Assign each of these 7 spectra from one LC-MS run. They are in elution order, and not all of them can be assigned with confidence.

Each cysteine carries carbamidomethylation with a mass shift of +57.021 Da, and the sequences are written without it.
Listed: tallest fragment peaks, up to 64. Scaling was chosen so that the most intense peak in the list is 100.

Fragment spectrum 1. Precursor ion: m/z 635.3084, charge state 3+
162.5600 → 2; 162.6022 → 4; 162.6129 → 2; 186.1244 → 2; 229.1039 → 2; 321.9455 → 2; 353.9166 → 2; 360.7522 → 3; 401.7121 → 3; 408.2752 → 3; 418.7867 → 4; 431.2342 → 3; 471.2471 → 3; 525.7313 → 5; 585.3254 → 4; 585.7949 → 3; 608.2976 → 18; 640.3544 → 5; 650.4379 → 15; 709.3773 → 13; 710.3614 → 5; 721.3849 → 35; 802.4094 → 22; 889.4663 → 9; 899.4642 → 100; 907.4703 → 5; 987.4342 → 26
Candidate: RIQAGNS[Phospho]PTPPAPASTMK
Reliability: tentative
Could also be: -
Precursor neutral mass: 1902.903 Da
Peak identities:
  802.4094 y8
  401.7121 y8++
  899.4642 y9
  640.3544 b6
  709.3773 b7-H3PO4
  907.4703 b9-H3PO4
  987.4342 b9-H2O

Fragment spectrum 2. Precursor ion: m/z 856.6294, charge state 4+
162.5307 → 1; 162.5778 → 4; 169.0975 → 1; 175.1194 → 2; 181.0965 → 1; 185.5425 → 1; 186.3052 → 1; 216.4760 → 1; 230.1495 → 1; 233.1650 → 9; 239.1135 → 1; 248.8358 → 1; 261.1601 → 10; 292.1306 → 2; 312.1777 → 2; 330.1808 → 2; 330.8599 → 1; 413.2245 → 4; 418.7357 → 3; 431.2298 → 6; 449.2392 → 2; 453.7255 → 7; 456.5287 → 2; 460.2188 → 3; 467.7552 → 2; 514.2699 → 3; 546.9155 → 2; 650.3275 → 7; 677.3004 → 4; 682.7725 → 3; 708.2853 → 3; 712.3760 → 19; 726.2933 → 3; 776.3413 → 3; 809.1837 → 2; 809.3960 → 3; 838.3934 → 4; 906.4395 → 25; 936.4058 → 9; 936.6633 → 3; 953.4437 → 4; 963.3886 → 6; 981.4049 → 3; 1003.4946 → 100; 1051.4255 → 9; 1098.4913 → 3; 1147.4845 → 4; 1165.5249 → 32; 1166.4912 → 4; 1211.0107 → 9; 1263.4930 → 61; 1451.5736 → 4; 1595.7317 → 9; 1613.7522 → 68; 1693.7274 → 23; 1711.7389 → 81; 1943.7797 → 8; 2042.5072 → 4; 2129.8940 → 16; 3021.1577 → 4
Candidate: no reliable match
Precursor neutral mass: 3422.488 Da

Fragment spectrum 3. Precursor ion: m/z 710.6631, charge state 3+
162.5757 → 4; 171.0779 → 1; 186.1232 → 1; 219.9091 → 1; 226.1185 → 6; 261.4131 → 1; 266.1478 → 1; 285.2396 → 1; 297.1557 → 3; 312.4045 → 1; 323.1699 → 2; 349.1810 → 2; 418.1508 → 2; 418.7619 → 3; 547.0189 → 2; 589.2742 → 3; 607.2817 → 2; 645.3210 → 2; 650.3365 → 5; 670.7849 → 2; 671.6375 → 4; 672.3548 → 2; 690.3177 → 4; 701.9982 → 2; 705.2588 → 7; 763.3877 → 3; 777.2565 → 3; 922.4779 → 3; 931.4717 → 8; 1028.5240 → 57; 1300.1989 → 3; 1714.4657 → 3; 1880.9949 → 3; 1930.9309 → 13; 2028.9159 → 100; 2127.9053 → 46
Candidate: QSS[Phospho]PPQPQATPPAPTETTSK
Reliability: tentative
Could also be: QS[Phospho]SPPQPQATPPAPTETTSK, doubtful
The peaks do not settle the modification site.
Precursor neutral mass: 2128.967 Da
Peak identities (first sequence):
  763.3877 y7
  931.4717 y9
  1028.5240 y10
  705.2588 b6
  607.2817 b6-H3PO4
  266.1478 internal PPA
  297.1557 internal PQA
  323.1699 internal PPQ

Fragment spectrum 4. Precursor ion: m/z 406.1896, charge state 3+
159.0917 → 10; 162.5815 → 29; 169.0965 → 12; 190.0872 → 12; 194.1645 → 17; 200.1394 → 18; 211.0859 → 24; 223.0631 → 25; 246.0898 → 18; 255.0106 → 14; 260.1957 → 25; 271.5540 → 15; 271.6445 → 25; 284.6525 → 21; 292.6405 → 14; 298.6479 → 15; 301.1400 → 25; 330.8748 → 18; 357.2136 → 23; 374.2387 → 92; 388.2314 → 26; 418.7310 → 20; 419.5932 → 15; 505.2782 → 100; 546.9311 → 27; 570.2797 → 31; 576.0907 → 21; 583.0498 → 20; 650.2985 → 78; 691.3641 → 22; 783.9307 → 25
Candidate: T[Phospho]RTSWMNLK
Reliability: tentative
Could also be: TRTS[Phospho]WMNLK, doubtful; TRT[Phospho]SWMNLK, doubtful
The peaks do not settle the modification site.
Precursor neutral mass: 1215.547 Da
Peak identities (first sequence):
  260.1957 y2
  374.2387 y3
  505.2782 y4
  691.3641 y5
  357.2136 y3-NH3
  211.0859 b3-H2O++
  159.0917 immonium W

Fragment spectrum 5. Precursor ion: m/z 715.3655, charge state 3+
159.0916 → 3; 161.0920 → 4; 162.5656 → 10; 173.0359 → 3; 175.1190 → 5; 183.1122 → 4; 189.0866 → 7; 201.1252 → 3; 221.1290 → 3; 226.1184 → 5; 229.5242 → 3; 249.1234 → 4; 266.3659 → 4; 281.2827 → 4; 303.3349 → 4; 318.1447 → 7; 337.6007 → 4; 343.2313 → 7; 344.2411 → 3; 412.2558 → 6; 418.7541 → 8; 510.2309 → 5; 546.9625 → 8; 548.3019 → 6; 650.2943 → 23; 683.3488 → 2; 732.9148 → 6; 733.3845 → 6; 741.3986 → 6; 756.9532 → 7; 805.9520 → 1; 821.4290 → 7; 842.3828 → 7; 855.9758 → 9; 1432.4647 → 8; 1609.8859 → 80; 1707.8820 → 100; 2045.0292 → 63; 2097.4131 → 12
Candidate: unknown
Precursor neutral mass: 2143.075 Da

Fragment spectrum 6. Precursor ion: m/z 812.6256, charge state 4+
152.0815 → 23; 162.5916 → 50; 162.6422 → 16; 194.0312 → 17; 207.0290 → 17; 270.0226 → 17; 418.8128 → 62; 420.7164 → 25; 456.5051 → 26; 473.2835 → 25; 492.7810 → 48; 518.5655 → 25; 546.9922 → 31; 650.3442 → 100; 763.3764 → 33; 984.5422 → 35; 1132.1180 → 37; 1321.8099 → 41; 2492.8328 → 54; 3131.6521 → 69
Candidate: not identified
Precursor neutral mass: 3246.473 Da

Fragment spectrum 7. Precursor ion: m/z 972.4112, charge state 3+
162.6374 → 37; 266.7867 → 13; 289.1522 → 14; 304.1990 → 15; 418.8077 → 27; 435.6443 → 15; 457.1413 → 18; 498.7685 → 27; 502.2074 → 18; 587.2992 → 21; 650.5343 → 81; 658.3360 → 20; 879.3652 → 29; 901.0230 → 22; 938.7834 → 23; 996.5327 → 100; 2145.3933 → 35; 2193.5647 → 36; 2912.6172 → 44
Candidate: no confident match
Precursor neutral mass: 2914.212 Da

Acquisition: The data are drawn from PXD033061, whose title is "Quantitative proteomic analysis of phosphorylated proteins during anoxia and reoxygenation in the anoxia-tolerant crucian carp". Sample species: Carassius carassius. Peptides were generated by digestion with trypsin. Which instrument? Q Exactive.